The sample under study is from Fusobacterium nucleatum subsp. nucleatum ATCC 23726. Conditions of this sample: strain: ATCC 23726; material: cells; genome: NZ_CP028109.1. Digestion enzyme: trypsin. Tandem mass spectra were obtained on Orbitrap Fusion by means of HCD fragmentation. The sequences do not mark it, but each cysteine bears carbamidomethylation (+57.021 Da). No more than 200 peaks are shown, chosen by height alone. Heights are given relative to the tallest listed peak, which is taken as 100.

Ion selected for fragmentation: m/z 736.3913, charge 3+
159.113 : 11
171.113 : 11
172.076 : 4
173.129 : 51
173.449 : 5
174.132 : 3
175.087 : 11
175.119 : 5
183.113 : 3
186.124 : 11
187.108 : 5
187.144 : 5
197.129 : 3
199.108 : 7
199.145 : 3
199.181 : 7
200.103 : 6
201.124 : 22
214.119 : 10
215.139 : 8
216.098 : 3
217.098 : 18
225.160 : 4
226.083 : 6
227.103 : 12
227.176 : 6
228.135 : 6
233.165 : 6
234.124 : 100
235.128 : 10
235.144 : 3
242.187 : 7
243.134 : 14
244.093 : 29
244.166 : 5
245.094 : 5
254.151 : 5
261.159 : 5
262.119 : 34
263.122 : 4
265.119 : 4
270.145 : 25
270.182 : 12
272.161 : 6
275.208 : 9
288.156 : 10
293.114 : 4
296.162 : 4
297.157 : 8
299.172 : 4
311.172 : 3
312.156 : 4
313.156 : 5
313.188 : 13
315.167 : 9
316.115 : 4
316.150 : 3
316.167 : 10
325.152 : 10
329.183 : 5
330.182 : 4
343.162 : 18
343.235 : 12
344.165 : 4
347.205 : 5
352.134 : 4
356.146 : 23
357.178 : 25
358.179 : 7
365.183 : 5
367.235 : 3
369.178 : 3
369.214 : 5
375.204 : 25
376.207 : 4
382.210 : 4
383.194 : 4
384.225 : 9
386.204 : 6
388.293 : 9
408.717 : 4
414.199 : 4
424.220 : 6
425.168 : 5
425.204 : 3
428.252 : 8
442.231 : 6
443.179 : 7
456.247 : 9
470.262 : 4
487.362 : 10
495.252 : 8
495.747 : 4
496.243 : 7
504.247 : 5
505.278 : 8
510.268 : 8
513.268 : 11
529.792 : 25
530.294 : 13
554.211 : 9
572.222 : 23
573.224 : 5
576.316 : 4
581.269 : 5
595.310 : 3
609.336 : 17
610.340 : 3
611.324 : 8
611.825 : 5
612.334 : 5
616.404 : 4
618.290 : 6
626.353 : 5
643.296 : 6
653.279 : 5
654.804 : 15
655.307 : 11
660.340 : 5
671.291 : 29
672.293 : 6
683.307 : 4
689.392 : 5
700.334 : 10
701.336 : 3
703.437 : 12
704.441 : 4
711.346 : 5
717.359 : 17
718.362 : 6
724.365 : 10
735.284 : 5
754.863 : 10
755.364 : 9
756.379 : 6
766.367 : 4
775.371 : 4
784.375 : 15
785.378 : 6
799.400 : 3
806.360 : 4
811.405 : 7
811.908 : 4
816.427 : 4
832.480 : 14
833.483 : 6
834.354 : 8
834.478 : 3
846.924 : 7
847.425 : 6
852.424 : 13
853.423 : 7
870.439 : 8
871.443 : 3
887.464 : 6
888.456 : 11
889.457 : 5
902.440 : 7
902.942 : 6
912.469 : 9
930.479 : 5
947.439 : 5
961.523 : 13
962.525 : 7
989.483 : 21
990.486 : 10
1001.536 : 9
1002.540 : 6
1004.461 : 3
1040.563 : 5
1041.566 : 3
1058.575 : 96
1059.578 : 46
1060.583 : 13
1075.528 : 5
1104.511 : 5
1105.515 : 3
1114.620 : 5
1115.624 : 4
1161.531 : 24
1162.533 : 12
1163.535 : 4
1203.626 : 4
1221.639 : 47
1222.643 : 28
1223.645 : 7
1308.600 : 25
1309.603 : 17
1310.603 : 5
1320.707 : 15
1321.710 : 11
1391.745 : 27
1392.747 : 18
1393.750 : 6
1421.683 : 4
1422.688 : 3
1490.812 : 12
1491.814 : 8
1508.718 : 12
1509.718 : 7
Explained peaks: 275.208 is y2 | 388.293 is y3 | 487.362 is y4 | 616.404 is y5 | 703.437 is y6 | 832.480 is y7 | 961.523 is y8 | 1058.575 is y9 | 529.792 is y9^2 | 1221.639 is y10 | 611.324 is y10^2 | 1320.707 is y11 | 1391.745 is y12 | 1490.812 is y13 | 262.119 is b2 | 375.204 is b3 | 504.247 is b4 | 618.290 is b5 | 717.359 is b6 | 816.427 is b7 | 887.464 is b8 | 1040.563 is y9-H2O | 1203.626 is y10-H2O | 700.334 is b6-NH3 | 799.400 is b7-NH3 | 870.439 is b8-NH3 | 234.124 is a2 | 347.205 is a3 | 270.182 is internal VVA | 313.188 is internal NVV | 316.150 is internal SEV | 325.152 is internal ENV-H2O | 343.162 is internal ENV | 356.146 is internal PEE | 384.225 is internal NVVA | 442.231 is internal ENVV | 443.179 is internal PEES | 456.247 is internal IENV | 572.222 is internal PEESE | 671.291 is internal PEESEV | 235.128 is a2 iso1 | 263.122 is b2 iso1 | 344.165 is internal ENV iso1 | 376.207 is b3 iso1 | 530.294 is y9^2 iso1 | 573.224 is internal PEESE iso1 | 611.825 is y10^2 iso1 | 672.293 is internal PEESEV iso1 | 701.336 is b6-NH3 iso1 | 704.441 is y6 iso1 | 718.362 is b6 iso1 | 833.483 is y7 iso1 | 871.443 is b8-NH3 iso1 | 962.525 is y8 iso1 | 1041.566 is y9-H2O iso1 | 1059.578 is y9 iso1 | 1060.583 is y9 iso2 | 1222.643 is y10 iso1 | 1223.645 is y10 iso2 | 1321.710 is y11 iso1 | 1392.747 is y12 iso1 | 1393.750 is y12 iso2 | 1491.814 is y13 iso1
Proposed sequence: NFIENVVAVYPEESEVLKK
Assignment confidence: secure, 99%
Mods: none; Molecular formula: C101H159N23O32; Theoretical neutral mass: 2206.1522 Da; Observed mass: 2206.152 Da
Another precursor seems to contribute: GGEILILDMGEPVK [z=2] - 244.093 is b3 | 343.235 is y3 | 357.178 is b4 | 470.262 is b5 | 660.340 is y6 | 775.371 is y7 | 888.456 is y8 | 1001.536 is y9 | 1114.620 is y10